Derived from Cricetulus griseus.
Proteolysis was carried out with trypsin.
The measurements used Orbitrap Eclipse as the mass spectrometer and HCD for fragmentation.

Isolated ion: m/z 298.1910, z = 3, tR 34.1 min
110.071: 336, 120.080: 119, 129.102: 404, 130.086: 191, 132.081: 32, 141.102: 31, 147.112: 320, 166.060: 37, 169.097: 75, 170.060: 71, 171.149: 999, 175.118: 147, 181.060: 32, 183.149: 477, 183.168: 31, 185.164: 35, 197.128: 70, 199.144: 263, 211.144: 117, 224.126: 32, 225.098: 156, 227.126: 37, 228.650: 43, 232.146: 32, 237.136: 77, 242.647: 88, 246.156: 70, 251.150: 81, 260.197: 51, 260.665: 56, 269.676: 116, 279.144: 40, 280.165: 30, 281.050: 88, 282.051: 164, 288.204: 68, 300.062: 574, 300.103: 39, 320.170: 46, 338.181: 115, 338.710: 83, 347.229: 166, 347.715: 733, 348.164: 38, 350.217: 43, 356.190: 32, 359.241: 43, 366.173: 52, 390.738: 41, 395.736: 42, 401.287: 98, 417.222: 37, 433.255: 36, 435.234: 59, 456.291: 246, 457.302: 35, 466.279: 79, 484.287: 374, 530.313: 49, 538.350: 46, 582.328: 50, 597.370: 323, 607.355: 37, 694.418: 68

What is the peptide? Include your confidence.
{"VVPLHSLK": "99%"}

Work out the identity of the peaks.
110.07 → immonium H
129.10 → y1-H2O
130.09 → y1-NH3
147.11 → y1
171.15 → a2
183.15 → internal PL-CO
197.13 → internal VP
199.14 → b2
211.14 → internal PL
225.10 → internal HS
232.15 → y6+++
242.65 → y4++
251.15 → internal LH
260.20 → y2
320.17 → internal LHS-H2O
338.18 → internal LHS
338.71 → y6-H2O++
347.23 → y3
347.72 → y6++
435.23 → internal PLHS
466.28 → y4-H2O
484.29 → y4
597.37 → y5
694.42 → y6